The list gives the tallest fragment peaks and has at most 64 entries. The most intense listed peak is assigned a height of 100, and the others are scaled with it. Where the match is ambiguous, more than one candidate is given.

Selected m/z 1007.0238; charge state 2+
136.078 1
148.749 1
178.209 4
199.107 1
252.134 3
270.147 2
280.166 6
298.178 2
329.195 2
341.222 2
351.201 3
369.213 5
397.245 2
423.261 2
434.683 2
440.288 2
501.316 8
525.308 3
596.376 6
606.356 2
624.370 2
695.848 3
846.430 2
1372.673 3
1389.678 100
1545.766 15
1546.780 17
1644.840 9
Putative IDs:
  APTVVGVPNFNATEDAAALR, probability 0.90
Molecular formula: C88H141N25O29 | Monoisotopic mass: 2012.0327 Da | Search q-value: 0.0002 | Organism: Trichoplusia ni | Order not fixed by the main ion series: A1-T3, P8-A12, T13-D15, A16-R20
Labelled peaks: internal PT at 199.11, b3-18 at 252.13, b3 at 270.15, internal PTV-18 at 280.17, internal PTV at 298.18, a4 at 341.22, b4-18 at 351.20, b4 at 369.21, internal PTVV at 397.25, y5 at 501.32, b6 at 525.31, a7 at 596.38, b7-18 at 606.36, b7 at 624.37, y8 at 846.43, y13-17 at 1372.67, y13 at 1389.68, y15 at 1545.77, y15 iso1 at 1546.78, y16 at 1644.84

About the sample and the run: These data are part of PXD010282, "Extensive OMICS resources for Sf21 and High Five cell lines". Species listed for the study: Spodoptera frugiperda and Trichoplusia ni. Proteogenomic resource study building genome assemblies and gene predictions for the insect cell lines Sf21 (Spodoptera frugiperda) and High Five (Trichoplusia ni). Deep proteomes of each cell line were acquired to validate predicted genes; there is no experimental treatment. Recorded for this sample: strain: High Five; material: cells; extract: tryptic peptides, high pH reversed-phase prefractionated; method: MaxQuant Andromeda peak list, HCD FTMS. Proteins were proteolysed with trypsin. These are deconvoluted peaks, so an ion of higher charge, the precursor included, can appear at its 1+ m/z.